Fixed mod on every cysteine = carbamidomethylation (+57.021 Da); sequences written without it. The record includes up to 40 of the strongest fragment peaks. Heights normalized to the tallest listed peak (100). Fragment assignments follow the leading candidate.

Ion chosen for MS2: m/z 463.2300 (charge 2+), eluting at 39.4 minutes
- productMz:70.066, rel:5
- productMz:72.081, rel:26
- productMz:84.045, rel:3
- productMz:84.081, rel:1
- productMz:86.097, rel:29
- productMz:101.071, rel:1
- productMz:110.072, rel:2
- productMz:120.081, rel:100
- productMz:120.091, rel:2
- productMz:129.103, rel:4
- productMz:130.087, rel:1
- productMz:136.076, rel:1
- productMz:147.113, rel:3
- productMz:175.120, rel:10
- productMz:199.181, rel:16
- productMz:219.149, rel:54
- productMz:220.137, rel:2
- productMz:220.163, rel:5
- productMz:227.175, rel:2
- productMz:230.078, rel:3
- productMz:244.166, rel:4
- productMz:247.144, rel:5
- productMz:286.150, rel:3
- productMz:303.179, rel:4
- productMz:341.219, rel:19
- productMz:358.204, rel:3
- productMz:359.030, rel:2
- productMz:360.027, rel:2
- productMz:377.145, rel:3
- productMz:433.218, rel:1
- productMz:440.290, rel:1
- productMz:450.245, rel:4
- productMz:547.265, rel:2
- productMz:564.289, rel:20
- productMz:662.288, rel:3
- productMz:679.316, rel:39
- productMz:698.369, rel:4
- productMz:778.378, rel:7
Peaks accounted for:
120.081 → imm. F
219.149 → a2
679.316 → y5
72.081 → imm. V
564.289 → y4
175.120 → y1
778.378 → y6
247.144 → b2
450.245 → y3
303.179 → y2
286.150 → y2-NH3
662.288 → y5-NH3
377.145 → int DNF
230.078 → int DN
84.045 → imm. Q-NH3
547.265 → y4-NH3
433.218 → y3-NH3
101.071 → imm. Q
Interpretation: FVDNFQR [0.99]
Mods: none
Precursor error: +0.1 ppm
Intensity explained: 73%
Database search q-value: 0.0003
Precursor neutral mass: 924.445 Da
Order taken from the database: none

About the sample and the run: The biological material was derived from Drosophila melanogaster. Sample details: material: flight muscle. Cleavage enzyme: trypsin. Which instrument and fragmentation? Q Exactive HF and HCD.